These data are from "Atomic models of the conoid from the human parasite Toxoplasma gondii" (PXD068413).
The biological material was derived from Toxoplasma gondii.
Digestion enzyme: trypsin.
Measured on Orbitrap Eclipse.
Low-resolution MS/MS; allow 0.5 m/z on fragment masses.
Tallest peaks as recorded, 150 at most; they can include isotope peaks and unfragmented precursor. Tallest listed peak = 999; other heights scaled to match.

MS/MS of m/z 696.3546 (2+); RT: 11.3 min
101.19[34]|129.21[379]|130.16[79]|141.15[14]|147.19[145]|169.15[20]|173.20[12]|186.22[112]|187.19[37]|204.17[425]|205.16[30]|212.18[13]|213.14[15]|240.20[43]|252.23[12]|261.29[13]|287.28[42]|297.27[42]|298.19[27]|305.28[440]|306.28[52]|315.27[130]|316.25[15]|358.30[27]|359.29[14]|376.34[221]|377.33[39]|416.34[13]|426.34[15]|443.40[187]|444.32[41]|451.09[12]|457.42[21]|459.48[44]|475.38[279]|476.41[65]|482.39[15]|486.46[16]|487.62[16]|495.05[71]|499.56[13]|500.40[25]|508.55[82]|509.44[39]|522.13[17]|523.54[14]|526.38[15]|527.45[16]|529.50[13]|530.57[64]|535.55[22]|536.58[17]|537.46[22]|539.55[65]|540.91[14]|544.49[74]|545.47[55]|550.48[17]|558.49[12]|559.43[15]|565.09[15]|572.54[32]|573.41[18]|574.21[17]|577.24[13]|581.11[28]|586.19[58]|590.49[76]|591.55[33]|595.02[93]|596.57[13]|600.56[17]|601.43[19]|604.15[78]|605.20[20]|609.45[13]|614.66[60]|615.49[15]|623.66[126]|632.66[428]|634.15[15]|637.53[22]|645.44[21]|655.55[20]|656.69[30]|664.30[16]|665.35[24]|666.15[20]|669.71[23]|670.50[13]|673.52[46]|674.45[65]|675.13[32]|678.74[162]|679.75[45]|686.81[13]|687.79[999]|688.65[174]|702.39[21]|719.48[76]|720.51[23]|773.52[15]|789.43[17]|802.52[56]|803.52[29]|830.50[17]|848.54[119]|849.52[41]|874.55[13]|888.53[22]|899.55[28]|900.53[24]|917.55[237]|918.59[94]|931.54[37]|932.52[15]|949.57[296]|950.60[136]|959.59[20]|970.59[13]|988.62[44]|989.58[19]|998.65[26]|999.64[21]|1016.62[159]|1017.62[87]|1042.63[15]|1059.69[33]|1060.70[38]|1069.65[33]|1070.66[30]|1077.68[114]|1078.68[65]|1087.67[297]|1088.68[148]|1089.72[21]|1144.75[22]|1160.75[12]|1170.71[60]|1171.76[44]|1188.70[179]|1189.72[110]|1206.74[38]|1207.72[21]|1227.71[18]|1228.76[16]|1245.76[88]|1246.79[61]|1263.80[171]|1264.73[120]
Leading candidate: KGEKTEEDVATGK - confident
Mods: none
Chemical formula: C57H98N16O24
Calculated mass: 1390.6940 Da
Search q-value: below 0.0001
Residues whose order the peaks leave open: none
Annotated peaks:
147.19,y(1)
204.17,y(2)
305.28,y(3)
376.34,y(4)
475.38,y(5)
590.49,y(6)
719.48,y(7)
848.54,y(8)
949.57,y(9)
1077.68,y(10)
1206.74,y(11)
1263.80,y(12)
632.66,y(12)²⁺
186.22,b(2)
315.27,b(3)
443.40,b(4)
544.49,b(5)
673.52,b(6)
802.52,b(7)
917.55,b(8)
1016.62,b(9)
1087.67,b(10)
1188.70,b(11)
1245.76,b(12)
129.21,y(1)-H2O
358.30,y(4)-H2O
457.42,y(5)-H2O
931.54,y(9)-H2O
1060.70,y(10)-NH3
169.15,b(2)-NH3
297.27,b(3)-H2O
655.55,b(6)-H2O
899.55,b(8)-H2O
998.65,b(9)-H2O
1069.65,b(10)-H2O
1170.71,b(11)-H2O
101.19,a(1)
645.44,a(6)
988.62,a(9)
595.02,b(11)²⁺ or y(11)-H2O²⁺
623.66,b(12)²⁺ or y(12)-H2O²⁺
687.79,parent-H2O²⁺
377.33,y(4) M+1
444.32,b(4) M+1
476.41,y(5) M+1
591.55,y(6) M+1
720.51,y(7) M+1
803.52,b(7) M+1
849.52,y(8) M+1
918.59,b(8) M+1
950.60,y(9) M+1
1017.62,b(9) M+1
1078.68,y(10) M+1
1088.68,b(10) M+1
1207.72,y(11) M+1
1264.73,y(12) M+1